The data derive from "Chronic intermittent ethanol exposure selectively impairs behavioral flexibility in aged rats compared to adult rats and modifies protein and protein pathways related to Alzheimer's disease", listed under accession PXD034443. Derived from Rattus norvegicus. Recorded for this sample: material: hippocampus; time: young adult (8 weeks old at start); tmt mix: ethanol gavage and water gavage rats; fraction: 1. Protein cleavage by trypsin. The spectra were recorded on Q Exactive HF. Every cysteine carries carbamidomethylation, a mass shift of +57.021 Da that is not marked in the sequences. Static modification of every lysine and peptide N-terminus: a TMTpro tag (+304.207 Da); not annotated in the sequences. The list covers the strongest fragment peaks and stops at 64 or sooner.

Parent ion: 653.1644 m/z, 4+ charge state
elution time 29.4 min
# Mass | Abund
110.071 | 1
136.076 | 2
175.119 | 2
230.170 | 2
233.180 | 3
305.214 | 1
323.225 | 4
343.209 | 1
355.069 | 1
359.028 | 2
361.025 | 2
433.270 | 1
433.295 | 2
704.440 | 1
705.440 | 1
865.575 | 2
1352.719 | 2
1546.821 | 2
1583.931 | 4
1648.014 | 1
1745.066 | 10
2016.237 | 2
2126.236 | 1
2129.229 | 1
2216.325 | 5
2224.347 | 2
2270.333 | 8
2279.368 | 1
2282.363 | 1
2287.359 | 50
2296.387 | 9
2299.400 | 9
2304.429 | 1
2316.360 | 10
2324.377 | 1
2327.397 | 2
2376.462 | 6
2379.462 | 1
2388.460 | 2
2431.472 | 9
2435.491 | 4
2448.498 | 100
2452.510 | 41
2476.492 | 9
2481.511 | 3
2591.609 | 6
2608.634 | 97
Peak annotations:
175.12	y_1 +R
343.21	y_3 +PA
1648.01	y_9
1745.07	y_10 +P
433.27	b_1 +Q
865.58	b_2 +K
433.30	b_2^2
305.21	tag ion
Ranking:
  QKPPQKSKQPAR - fairly confident
Mods: only the fixed ones | Theoretical neutral mass: 2608.6283 Da | Intensity explained: 5% | Bonds covered: 5 of 11 | From protein: Myelin-associated oligodendrocyte basic protein (Mobp, Q63327) | Position in protein: 137-148 | Protein's organism: Rattus norvegicus | Observed mass: 2608.628 Da | Order not shown by the fragments: P4-Q9, P10-A11